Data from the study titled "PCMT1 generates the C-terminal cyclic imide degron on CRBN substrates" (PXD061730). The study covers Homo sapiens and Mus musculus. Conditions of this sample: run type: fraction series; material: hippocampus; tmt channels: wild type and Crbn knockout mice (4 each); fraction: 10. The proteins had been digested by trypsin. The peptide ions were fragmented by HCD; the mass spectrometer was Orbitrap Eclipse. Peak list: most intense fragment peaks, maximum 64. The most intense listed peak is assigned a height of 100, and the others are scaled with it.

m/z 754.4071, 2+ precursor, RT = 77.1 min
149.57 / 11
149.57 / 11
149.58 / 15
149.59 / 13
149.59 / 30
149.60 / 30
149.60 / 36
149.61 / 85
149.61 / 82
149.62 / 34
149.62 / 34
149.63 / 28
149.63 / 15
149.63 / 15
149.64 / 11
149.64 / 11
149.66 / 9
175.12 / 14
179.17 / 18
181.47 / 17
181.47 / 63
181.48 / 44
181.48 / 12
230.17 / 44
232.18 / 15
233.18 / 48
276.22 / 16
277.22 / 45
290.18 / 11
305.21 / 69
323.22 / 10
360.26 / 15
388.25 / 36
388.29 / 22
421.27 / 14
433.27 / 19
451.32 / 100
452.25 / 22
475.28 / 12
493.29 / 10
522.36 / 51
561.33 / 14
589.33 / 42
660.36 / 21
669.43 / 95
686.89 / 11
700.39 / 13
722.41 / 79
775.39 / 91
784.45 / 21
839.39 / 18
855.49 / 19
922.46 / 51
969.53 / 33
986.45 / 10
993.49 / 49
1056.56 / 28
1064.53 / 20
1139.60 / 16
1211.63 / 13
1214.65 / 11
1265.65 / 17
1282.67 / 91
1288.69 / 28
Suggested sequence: [TMTpro]-M[Oxidation]SNADFAK[TMTpro], very high
Mods: a TMTpro tag on the N-terminus, oxidation on M1 and a TMTpro tag on K8
Monoisotopic mass: 1506.7998 Da
Error: -0.1 ppm
Explained intensity: 41%
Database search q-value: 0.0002
Neutral mass: 1506.800 Da
Order taken from the database: none
Matched peaks:
149.57 / 11 = unassigned
149.57 / 11 = unassigned
149.58 / 15 = unassigned
149.59 / 13 = unassigned
149.59 / 30 = unassigned
149.60 / 30 = unassigned
149.60 / 36 = unassigned
149.61 / 85 = unassigned
149.61 / 82 = unassigned
149.62 / 34 = unassigned
149.62 / 34 = unassigned
149.63 / 28 = unassigned
149.63 / 15 = unassigned
149.63 / 15 = unassigned
149.64 / 11 = unassigned
149.64 / 11 = unassigned
149.66 / 9 = unassigned
175.12 / 14 = unassigned
179.17 / 18 = unassigned
181.47 / 17 = unassigned
181.47 / 63 = unassigned
181.48 / 44 = unassigned
181.48 / 12 = unassigned
230.17 / 44 = unassigned
232.18 / 15 = unassigned
233.18 / 48 = unassigned
276.22 / 16 = unassigned
277.22 / 45 = unassigned
290.18 / 11 = unassigned
305.21 / 69 = whole tag
323.22 / 10 = unassigned
360.26 / 15 = unassigned
388.25 / 36 = unassigned
388.29 / 22 = unassigned
421.27 / 14 = unassigned
433.27 / 19 = unassigned
451.32 / 100 = y1
452.25 / 22 = b1
475.28 / 12 = b2-CH4SO
493.29 / 10 = unassigned
522.36 / 51 = y2
561.33 / 14 = unassigned
589.33 / 42 = b3-CH4SO
660.36 / 21 = b4-CH4SO
669.43 / 95 = y3
686.89 / 11 = unassigned
700.39 / 13 = unassigned
722.41 / 79 = precursor-CH4SO(2+)
775.39 / 91 = b5-CH4SO
784.45 / 21 = y4
839.39 / 18 = b5
855.49 / 19 = y5
922.46 / 51 = b6-CH4SO
969.53 / 33 = y6
986.45 / 10 = b6
993.49 / 49 = b7-CH4SO
1056.56 / 28 = y7
1064.53 / 20 = unassigned
1139.60 / 16 = unassigned
1211.63 / 13 = unassigned
1214.65 / 11 = unassigned
1265.65 / 17 = unassigned
1282.67 / 91 = unassigned
1288.69 / 28 = unassigned